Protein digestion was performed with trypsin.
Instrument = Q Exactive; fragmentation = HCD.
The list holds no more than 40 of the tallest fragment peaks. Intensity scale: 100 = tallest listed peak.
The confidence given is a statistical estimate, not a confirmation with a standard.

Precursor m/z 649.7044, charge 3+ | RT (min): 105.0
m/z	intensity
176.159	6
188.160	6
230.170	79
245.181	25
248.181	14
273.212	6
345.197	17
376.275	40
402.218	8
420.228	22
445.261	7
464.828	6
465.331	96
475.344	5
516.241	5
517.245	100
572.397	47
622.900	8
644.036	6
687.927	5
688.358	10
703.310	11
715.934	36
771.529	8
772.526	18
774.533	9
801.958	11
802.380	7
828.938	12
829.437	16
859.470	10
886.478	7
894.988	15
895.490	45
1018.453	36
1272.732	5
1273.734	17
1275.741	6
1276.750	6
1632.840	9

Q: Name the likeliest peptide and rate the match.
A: [TMT6plex]-DGN[Deamidated]GEVTDK[TMT6plex]PVK[TMT6plex]
Conf.: near certain
Lower-ranked matches: -

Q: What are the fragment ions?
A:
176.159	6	unassigned
188.160	6	unassigned
230.170	79	whole tag
245.181	25	unassigned
248.181	14	unassigned
273.212	6	unassigned
345.197	17	b(1)
376.275	40	y(1)
402.218	8	b(2)
420.228	22	unassigned
445.261	7	unassigned
464.828	6	unassigned
465.331	96	y(4) 2+
475.344	5	y(2)
516.241	5	unassigned
517.245	100	b(3)
572.397	47	y(3)
622.900	8	y(7) 2+
644.036	6	unassigned
687.927	5	unassigned
688.358	10	b(9) 2+
703.310	11	b(5)
715.934	36	y(9) 2+
771.529	8	unassigned
772.526	18	unassigned
774.533	9	unassigned
801.958	11	y(11) 2+
802.380	7	b(6)
828.938	12	unassigned
829.437	16	unassigned
859.470	10	unassigned
886.478	7	unassigned
894.988	15	unassigned
895.490	45	unassigned
1018.453	36	b(8)
1272.732	5	unassigned
1273.734	17	unassigned
1275.741	6	unassigned
1276.750	6	unassigned
1632.840	9	unassigned

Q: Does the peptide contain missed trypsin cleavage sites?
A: Missed cleavages: none.

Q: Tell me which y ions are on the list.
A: y1, y2, y3, y4, y7, y9 and y11.

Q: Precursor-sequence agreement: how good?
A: Theoretical m/z 649.7049; mass error -0.8 ppm.

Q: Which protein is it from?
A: Desmoglein-2 (DSG2, Q14126), residues 243 to 254.